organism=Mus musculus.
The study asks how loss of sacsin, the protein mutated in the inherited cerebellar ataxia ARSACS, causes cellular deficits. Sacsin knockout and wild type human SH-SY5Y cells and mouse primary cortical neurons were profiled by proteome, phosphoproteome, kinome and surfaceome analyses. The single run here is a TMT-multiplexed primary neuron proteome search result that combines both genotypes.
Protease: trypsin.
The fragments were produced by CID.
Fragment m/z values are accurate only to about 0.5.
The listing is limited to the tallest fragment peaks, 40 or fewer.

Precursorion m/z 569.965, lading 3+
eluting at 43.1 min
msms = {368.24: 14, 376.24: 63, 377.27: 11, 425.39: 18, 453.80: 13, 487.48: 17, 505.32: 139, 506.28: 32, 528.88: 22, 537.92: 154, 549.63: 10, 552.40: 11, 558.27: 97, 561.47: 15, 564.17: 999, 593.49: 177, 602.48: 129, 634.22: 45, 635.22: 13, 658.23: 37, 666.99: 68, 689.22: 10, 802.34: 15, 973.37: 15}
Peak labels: 376.24 [y1 +K(+229.16)]; 505.32 [y2 +E]; 634.22 [y3 +E]; 689.22 [b4]; 802.34 [b5 +L]; 973.37 [b7 +GN]; 537.92 [b8^2 +T]; 602.48 [b9^2 +E]; 666.99 [b10^2 +E]; 528.88 [b8-H2O^2]; 593.49 [b9-H2O^2]; 564.17 [p-H2O^3]; 377.27 [y1 13C]; 506.28 [y2 13C]; 635.22 [y3 13C]
Match: (+229.16)-NSEELGNTEEK(+229.16)
Conf.: secure, 99%
Competing matches: nothing close
PTMs: a TMT 6/10/11-plex tag on the N-terminus and a TMT 6/10/11-plex tag on K11 | Molecular formula: C65[13C]8H120N16[15N]2O28 | Theoretical neutral mass: 1706.8729 Da | Share of listed intensity explained: 89% | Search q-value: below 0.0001 | Protein match: Dual specificity calcium/calmodulin-dependent 3',5'-cyclic nucleotide phosphodiesterase 1A (Pde1a, Q61481) | Protein positions: 529-539 | Species: Mus musculus | Neutral mass: 1706.873 Da